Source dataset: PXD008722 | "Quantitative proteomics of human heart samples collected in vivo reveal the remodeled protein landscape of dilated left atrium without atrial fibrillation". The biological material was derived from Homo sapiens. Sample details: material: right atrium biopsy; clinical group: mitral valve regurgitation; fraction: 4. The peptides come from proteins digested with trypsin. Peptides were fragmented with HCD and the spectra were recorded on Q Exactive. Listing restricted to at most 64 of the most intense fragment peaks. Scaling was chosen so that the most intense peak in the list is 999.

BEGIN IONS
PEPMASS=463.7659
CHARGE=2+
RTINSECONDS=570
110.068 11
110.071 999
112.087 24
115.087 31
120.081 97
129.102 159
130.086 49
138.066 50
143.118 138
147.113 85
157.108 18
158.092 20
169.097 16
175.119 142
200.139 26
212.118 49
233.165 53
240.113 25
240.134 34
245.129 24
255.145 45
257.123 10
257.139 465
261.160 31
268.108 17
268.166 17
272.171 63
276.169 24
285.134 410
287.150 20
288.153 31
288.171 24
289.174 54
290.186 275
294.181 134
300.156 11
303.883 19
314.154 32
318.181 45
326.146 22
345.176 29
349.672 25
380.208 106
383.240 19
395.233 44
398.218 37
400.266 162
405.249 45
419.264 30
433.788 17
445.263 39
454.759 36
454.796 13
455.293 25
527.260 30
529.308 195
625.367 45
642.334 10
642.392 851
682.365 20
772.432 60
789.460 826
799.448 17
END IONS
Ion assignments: 110.071 -> Imm-H | 112.087 -> Imm-R-NH3 | 120.081 -> Imm-F | 157.108 -> y(1)-H2O | 158.092 -> y(1)-NH3 | 175.119 -> y(1) | 233.165 -> int(FI-CO) | 255.145 -> y(2)-NH3 | 257.139 -> a(2) | 261.160 -> int(FI) | 272.171 -> y(2) | 285.134 -> b(2) | 380.208 -> b(3)-H2O | 383.240 -> y(3)-NH3 | 395.233 -> y(6)++ | 398.218 -> b(3) | 400.266 -> y(3) | 454.759 -> parent-H2O++ | 527.260 -> b(4) | 529.308 -> y(4) | 625.367 -> y(5)-NH3 | 642.392 -> y(5) | 772.432 -> y(6)-NH3 | 789.460 -> y(6)
ID: HFIEKPR
Confidence: 99%
Calculated monoisotopic mass: 925.5134 Da | Bonds covered: 6 of 6 | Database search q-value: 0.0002 | Protein match: NBAS subunit of NRZ tethering complex (NBAS, A2RRP1) | Location: 1927-1933 | Protein's organism: Homo sapiens | Residues whose order the peaks leave open: none